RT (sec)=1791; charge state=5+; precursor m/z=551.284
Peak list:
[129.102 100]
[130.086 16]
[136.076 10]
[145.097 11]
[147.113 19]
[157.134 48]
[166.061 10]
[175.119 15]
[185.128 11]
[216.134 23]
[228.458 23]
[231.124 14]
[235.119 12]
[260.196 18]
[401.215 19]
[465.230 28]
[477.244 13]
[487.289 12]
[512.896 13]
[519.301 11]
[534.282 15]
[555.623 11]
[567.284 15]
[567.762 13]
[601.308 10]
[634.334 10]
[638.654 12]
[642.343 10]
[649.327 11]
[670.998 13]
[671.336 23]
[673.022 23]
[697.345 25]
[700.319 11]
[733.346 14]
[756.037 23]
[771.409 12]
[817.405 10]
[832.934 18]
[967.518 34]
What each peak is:
y1 +K 147.11
y2 +L 260.20
y9^2+ 534.28
y12^2+ +PND 697.35
y12^3+ 465.23
y16^3+ 638.65
y17^3+ +P 671.00
y20^3+ +PSA 756.04
b5 487.29
y1-18 129.10
y1-17 130.09
a2 145.10
y17^3+ M+1 671.34
Interpretation: ATSKVPSAPHFVHPNDHANREAELK
Estimated probability: 90%
Modifications: none
Formula: C120H186N38O37
Theoretical neutral mass: 2751.3841 Da
Matched intensity: 43%
Bond coverage: 7 of 24
From protein: Guanine nucleotide-binding protein-like 3-like protein (GNL3L, Q9NVN8)
Protein positions: 36-60
Protein's organism: Homo sapiens
Measured neutral mass: 2751.384 Da

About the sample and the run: The origin of the sample is Homo sapiens. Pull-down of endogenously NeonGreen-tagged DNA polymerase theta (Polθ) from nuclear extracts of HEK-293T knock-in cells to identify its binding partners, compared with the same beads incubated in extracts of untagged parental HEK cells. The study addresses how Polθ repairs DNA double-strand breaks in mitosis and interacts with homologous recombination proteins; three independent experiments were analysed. Nuclear extracts (5 mg) immunoprecipitated with mNeonGreen-Trap magnetic agarose beads, on-bead trypsin/LysC digestion, C18 StageTip desalting; label-free nanoLC-MS/MS on Orbitrap Exploris 480. Conditions of this sample: strain: HEK-293T; material: nuclear extract; extract: mNeonGreen-Trap immunoprecipitation. Protein cleavage by trypsin. Fragment spectra were generated by HCD and measured on Orbitrap Exploris 480.